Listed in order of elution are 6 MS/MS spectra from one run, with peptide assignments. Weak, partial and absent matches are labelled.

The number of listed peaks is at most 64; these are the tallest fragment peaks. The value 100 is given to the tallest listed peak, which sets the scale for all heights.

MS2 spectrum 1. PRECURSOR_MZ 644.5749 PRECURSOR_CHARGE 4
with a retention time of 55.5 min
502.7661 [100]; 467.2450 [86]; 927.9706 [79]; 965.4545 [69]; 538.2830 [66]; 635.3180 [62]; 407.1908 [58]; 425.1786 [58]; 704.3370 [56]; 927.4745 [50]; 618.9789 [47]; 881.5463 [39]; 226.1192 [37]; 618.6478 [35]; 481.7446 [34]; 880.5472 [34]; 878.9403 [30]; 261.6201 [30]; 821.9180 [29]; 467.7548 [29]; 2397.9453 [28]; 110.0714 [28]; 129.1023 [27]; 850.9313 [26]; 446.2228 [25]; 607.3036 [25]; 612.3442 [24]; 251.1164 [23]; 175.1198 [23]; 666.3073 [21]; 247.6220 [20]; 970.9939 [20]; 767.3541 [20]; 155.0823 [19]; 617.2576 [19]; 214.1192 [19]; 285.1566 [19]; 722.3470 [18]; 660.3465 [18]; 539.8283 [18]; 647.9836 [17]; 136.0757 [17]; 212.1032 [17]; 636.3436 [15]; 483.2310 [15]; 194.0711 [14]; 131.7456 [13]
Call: (+26.02)-HSSSPLSPGGPTHLTKPTTTSSSER
ID confidence: doubtful, 30%
Lower-ranked matches: nothing close
Assignments: 110.0714 = imm(H); 155.0823 = PG internal; 175.1198 = y1; 212.1032 = PGG internal; 251.1164 = b2; 261.6201 = b5++; 425.1786 = b4; 483.2310 = y9++; 538.2830 = y10-H2O++; 618.6478 = y18+++; 618.9789 = y18+++ M+1; 635.3180 = b6; 666.3073 = y6; 704.3370 = b7-H2O; 722.3470 = b7; 767.3541 = y7; 821.9180 = y15++; 878.9403 = y17++; 927.4745 = y18++; 927.9706 = y18++ M+1; 965.4545 = y9; 970.9939 = y19++

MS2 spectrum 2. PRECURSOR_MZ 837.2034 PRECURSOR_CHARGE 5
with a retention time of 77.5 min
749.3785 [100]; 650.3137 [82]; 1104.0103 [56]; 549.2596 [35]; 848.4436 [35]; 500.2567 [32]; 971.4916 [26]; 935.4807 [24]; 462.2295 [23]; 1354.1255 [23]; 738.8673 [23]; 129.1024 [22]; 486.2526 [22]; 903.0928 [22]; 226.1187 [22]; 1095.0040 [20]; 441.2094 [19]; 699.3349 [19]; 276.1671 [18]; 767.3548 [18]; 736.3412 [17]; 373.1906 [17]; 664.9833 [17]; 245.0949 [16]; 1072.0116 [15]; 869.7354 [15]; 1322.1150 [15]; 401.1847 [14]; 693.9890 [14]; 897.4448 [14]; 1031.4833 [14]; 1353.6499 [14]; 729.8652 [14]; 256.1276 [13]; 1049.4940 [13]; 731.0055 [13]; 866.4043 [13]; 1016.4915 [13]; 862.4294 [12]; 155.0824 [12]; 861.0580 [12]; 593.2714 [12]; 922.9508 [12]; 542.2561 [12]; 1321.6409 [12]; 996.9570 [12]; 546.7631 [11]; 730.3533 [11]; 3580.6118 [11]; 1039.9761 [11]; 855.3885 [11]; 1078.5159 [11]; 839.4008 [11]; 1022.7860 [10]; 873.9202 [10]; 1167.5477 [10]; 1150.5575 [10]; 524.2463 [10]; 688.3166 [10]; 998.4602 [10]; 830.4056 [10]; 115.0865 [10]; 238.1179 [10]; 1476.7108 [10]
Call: KALMGSFDDKVEDHGVVM(+31.99)SQPM(+15.99)GVVPGTANTSVVTSGETR
ID confidence: doubtful, 30%
Lower-ranked matches: nothing close
Assignments: 155.0824 = PG internal; 226.1187 = QP internal; 238.1179 = PGT-H2O internal; 245.0949 = PM(+15.99) internal; 256.1276 = PGT internal; 276.1671 = y2; 373.1906 = ALMG internal; 401.1847 = PM(+15.99)GV internal; 441.2094 = PGTAN internal; 462.2295 = y4; 500.2567 = PM(+15.99)GVV internal; 542.2561 = PGTANT internal; 549.2596 = y5; 650.3137 = y6; 729.8652 = y15-H2O++; 730.3533 = y15-NH3++; 736.3412 = b20+++; 738.8673 = y15++; 749.3785 = y7; 848.4436 = y8; 869.7354 = b24+++; 935.4807 = y9; 1031.4833 = b19-NH3++; 1039.9761 = b19++; 1049.4940 = b30+++; 1095.0040 = b20-H2O++; 1104.0103 = b20++; 1150.5575 = y11; 1321.6409 = b12; 1353.6499 = b25++; 1476.7108 = y15

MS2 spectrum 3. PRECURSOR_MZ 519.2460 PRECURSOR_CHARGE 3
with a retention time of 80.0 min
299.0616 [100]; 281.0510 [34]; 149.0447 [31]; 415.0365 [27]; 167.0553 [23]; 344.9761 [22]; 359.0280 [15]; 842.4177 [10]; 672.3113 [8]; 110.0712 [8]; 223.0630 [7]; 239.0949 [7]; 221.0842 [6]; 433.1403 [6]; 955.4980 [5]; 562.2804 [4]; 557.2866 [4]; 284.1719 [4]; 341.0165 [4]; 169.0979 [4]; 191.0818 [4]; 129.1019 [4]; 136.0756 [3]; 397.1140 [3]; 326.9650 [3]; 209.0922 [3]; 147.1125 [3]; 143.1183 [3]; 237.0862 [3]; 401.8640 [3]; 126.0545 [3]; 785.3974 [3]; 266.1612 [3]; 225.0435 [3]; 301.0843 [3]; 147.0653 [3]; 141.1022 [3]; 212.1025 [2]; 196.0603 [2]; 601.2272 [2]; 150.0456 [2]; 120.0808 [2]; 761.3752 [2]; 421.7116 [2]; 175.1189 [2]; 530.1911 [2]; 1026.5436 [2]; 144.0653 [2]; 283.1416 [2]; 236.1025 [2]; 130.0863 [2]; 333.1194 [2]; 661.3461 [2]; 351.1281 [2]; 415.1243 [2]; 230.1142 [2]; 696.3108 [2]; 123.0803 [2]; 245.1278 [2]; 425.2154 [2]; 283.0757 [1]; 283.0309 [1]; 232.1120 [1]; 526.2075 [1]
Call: (+42.01)-EM(+15.99)NPALGIDC(+57.02)LHK
ID confidence: fairly confident, 85%
Lower-ranked matches: nothing close
Assignments: 110.0712 = imm(H); 129.1019 = y1-H2O; 130.0863 = y1-NH3; 144.0653 = a1; 147.1125 = y1; 266.1612 = y2-H2O; 284.1719 = y2; 301.0843 = b2-H2O; 415.1243 = b3-H2O; 421.7116 = y7++; 433.1403 = b3; 530.1911 = b4; 557.2866 = y4; 601.2272 = b5; 672.3113 = y5; 785.3974 = y6; 842.4177 = y7; 955.4980 = y8; 1026.5436 = y9

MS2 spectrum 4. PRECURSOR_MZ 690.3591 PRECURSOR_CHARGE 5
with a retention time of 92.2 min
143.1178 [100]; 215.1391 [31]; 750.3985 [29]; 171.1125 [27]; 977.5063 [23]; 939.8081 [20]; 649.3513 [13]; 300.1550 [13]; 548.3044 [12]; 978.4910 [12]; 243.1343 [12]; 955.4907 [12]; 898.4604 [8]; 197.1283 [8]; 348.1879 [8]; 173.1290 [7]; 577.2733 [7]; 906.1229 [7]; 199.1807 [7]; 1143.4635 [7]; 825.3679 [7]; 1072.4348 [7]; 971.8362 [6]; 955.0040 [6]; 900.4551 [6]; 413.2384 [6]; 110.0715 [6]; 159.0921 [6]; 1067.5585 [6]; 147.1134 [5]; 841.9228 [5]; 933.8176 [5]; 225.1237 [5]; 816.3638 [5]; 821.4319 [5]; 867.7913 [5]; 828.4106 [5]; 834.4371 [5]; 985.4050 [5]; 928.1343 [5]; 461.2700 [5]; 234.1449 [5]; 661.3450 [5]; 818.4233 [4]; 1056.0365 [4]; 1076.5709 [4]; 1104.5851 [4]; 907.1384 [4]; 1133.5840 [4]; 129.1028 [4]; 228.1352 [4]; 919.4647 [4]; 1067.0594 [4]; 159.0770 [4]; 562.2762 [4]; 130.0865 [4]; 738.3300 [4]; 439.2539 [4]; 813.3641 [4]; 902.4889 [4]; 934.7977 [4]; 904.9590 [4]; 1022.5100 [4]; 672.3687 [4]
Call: no confident match

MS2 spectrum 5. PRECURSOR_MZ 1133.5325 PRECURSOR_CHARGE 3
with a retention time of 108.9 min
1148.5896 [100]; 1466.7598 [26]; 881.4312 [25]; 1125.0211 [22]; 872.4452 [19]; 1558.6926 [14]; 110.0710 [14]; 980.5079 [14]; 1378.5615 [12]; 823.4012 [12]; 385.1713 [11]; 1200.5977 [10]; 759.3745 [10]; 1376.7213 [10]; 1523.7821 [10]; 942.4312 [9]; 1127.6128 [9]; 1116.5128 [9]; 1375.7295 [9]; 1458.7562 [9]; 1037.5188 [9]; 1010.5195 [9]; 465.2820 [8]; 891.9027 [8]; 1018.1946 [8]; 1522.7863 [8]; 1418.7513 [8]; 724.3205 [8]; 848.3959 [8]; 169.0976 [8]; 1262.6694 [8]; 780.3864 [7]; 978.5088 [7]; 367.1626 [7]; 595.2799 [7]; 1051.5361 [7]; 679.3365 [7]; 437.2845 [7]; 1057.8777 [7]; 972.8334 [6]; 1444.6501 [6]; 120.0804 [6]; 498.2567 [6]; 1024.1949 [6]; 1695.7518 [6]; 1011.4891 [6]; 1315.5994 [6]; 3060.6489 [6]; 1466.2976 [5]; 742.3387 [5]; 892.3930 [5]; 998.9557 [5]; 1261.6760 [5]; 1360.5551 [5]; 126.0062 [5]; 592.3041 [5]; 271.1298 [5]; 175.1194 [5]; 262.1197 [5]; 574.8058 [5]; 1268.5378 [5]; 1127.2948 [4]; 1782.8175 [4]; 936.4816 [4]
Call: LNSSGGGDSDM(+15.99)AAAQPGTEIFNLPAVTTSGSVSSR selected as M+1
ID confidence: fairly confident, 90%
Lower-ranked matches: nothing close
Assignments: 120.0804 = imm(F); 175.1194 = y1; 385.1713 = b4-NH3; 498.2567 = PGTEI internal; 574.8058 = y12++; 592.3041 = y6; 679.3365 = y7; 780.3864 = y8; 881.4312 = y9; 980.5079 = y10; 1010.5195 = y20++; 1051.5361 = y11; 1148.5896 = y12; 1261.6760 = y13; 1262.6694 = y13 M+1; 1360.5551 = b15-H2O; 1375.7295 = y14; 1376.7213 = y14 M+1; 1378.5615 = b15; 1522.7863 = y15; 1523.7821 = y15 M+1

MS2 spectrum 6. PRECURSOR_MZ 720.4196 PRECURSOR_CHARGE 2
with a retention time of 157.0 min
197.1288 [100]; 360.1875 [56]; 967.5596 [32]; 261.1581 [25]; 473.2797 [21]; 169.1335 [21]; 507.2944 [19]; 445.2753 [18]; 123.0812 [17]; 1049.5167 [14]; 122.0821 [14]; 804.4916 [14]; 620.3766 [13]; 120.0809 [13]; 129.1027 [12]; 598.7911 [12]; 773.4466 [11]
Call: (+26.02)-IGYIYALLFVNK
ID confidence: fairly confident, 90%
Lower-ranked matches: nothing close
Assignments: 120.0809 = imm(F); 129.1027 = y1-H2O; 169.1335 = a2; 197.1288 = b2; 261.1581 = y2; 360.1875 = b3; 473.2797 = b4; 507.2944 = y4; 620.3766 = y5; 804.4916 = y7; 967.5596 = y8

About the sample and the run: The peptides come from proteins digested with trypsin. Peptides were fragmented with HCD.